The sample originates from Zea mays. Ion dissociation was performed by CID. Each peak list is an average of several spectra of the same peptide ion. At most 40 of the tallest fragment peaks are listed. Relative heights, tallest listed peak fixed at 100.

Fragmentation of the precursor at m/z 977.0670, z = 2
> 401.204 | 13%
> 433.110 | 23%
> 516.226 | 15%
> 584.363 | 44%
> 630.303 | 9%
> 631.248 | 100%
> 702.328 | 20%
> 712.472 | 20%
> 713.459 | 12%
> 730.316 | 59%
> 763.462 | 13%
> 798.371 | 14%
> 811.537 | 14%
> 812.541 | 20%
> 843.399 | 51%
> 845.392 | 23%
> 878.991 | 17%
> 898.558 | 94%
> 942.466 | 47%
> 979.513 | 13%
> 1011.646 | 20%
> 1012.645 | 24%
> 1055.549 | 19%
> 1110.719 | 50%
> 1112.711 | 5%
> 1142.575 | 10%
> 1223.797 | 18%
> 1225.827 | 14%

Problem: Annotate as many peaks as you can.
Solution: 631.248 = b6, 898.558 = y8, 730.316 = b7, 843.399 = b8, 1110.719 = y10, 942.466 = b9, 584.363 = y5, 1012.645 = y9 M+1, 433.110 = internal DDSD, 1011.646 = y9, 702.328 = a7, 712.472 = y6, 1055.549 = b10, 1223.797 = y11, 516.226 = b5, 811.537 = y7, 1142.575 = b11

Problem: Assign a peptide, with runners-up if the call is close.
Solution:
1. VVDDSDVIVISVKPQIVK [99%]

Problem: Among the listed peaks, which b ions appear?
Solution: b5, b6, b7, b8, b9, b10 and b11.